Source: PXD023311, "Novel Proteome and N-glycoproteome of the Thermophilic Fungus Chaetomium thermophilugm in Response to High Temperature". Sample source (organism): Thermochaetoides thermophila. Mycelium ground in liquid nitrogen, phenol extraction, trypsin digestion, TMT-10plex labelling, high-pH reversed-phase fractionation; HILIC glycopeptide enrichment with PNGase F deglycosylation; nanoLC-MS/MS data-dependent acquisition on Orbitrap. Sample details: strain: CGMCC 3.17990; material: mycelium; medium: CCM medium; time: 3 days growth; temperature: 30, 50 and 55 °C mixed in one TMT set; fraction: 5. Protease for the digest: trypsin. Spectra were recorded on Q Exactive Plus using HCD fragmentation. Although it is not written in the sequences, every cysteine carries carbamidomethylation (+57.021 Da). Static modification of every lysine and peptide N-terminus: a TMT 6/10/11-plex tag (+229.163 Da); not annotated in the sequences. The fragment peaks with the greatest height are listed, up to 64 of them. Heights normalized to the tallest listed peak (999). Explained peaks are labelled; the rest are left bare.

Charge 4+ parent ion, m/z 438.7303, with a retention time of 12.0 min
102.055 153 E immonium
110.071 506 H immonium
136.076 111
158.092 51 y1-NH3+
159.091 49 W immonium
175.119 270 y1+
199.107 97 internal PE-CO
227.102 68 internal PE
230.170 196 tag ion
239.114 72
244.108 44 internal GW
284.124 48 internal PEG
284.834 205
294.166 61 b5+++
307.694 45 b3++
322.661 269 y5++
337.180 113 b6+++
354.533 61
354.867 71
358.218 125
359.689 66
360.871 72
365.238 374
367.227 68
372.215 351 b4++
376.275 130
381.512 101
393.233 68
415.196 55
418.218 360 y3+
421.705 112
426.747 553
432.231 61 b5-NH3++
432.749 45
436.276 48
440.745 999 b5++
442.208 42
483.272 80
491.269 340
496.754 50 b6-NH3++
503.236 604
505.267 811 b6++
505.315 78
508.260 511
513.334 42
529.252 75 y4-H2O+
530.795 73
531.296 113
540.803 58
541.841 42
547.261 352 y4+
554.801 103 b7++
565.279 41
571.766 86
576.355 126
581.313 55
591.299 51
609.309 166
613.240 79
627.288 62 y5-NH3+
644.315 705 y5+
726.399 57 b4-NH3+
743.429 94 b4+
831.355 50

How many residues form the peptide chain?
12 amino acid residues.

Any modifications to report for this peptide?
No modifications to list.

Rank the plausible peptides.
RVEEHEVPEGWR 0.99

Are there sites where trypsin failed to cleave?
1 (after R1).

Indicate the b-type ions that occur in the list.
b3, b4, b5, b6 and b7.

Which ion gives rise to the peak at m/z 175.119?
m/z 175.119 corresponds to y1+, i.e. the last residue (R), charge 1+.

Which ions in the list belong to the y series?
y1, y3, y4 and y5.